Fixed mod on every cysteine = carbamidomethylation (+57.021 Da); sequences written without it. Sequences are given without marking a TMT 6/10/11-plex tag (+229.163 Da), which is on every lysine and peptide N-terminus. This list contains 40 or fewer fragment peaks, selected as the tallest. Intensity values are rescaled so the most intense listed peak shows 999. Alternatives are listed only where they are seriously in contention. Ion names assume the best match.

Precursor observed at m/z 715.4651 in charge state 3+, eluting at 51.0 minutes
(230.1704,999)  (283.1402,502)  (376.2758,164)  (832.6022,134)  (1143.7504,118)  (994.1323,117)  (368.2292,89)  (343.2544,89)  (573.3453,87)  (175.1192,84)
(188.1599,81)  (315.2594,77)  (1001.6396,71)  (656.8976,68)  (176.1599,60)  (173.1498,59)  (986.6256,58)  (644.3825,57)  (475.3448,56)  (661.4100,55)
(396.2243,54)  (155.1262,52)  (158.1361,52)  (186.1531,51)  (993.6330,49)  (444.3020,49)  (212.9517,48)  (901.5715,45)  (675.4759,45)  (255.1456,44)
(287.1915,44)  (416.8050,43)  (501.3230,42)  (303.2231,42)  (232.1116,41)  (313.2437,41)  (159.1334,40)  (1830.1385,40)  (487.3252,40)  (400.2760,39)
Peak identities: y1 376.2758; y2 475.3448; y3 832.6022; y3++ 416.8050; y6 1143.7504; y10++ 901.5715; b1 343.2544; b2 444.3020; b3 573.3453; b4 644.3825; b5 1001.6396; b5++ 501.3230; b8++ 656.8976; a1 315.2594; tag ion 230.1704
Proposed sequence: LTEAKPVDKVK (prob. 99%)
Modified residues: only the fixed ones
Molecular formula: C87[13C]16H178N18[15N]4O25
Monoisotopic mass: 2143.3752 Da
Precursor mass error: -0.8 ppm
Matched intensity: 53%

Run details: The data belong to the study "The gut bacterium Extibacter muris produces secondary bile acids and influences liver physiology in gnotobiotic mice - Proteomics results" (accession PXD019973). The sample under study is from Mus musculus. The sample: material: liver. Protease: trypsin. The instrument used was Q Exactive HF.